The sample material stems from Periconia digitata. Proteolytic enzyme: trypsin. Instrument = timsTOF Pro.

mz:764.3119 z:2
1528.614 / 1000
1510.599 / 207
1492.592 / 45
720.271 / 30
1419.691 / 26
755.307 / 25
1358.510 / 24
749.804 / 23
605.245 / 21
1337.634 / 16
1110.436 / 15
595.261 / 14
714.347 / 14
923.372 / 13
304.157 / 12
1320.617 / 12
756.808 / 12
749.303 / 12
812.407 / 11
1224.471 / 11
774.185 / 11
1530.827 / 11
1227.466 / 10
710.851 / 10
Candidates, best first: {"AVLESVGVDADDER plus an iron(III) ion in place of three protons (+52.911 Da), site not determined": 0.40}
Precursor neutral mass: 1526.609 Da
Assigned peaks:
1528.614 / 1000 <unknown>
1510.599 / 207 <unknown>
1492.592 / 45 <unknown>
720.271 / 30 <y6>
1419.691 / 26 <unknown>
755.307 / 25 <precursor-18^2>
1358.510 / 24 <unknown>
749.804 / 23 <unknown>
605.245 / 21 <y5>
1337.634 / 16 <unknown>
1110.436 / 15 <unknown>
595.261 / 14 <unknown>
714.347 / 14 <unknown>
923.372 / 13 <b9>
304.157 / 12 <y2>
1320.617 / 12 <unknown>
756.808 / 12 <unknown>
749.303 / 12 <unknown>
812.407 / 11 <unknown>
1224.471 / 11 <unknown>
774.185 / 11 <unknown>
1530.827 / 11 <unknown>
1227.466 / 10 <unknown>
710.851 / 10 <unknown>